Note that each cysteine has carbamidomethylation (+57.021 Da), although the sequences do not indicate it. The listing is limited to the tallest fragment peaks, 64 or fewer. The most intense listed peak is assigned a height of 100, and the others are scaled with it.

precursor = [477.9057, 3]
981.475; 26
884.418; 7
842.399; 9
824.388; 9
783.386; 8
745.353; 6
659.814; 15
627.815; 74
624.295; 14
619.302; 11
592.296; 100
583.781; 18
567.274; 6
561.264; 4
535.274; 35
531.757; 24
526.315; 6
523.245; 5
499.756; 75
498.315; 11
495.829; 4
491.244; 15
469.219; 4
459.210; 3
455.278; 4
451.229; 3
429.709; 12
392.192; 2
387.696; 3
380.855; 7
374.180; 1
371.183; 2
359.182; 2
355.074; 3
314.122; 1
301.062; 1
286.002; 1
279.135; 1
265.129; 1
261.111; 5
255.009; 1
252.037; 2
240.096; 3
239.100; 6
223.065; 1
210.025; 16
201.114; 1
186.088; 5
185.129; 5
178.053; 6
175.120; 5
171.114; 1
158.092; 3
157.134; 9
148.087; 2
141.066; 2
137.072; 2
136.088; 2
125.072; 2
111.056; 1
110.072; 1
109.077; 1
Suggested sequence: LANAPTM[Oxidation]EEQRR - probable
Chemical formula: C57H98N20O21S
Theoretical neutral mass: 1430.6936 Da
Bonds covered: 5 of 11
Protein's organism: Chlamydomonas reinhardtii
Assignments:
- y(1), 175.120
- y(8)^2, 531.757
- y(9)^2, 567.274
- y(10)^2, 624.295
- y(11)^2, 659.814
- b(2), 185.129
- y(1)-17, 158.092
- y(8)-64^2, 499.756
- y(8)-17^2, 523.245
- y(9)-64^2, 535.274
- y(10)-64^2, 592.296
- y(11)-64^2, 627.815
- a(2), 157.134

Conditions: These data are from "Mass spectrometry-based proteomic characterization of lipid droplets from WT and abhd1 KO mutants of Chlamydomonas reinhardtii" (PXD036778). Origin (species): Chlamydomonas reinhardtii. The sample: material: isolated lipid droplets; treatment: nitrogen starvation; genotype: abhd1-2 knockout. Cleaved with trypsin. Instrument: Q Exactive HF.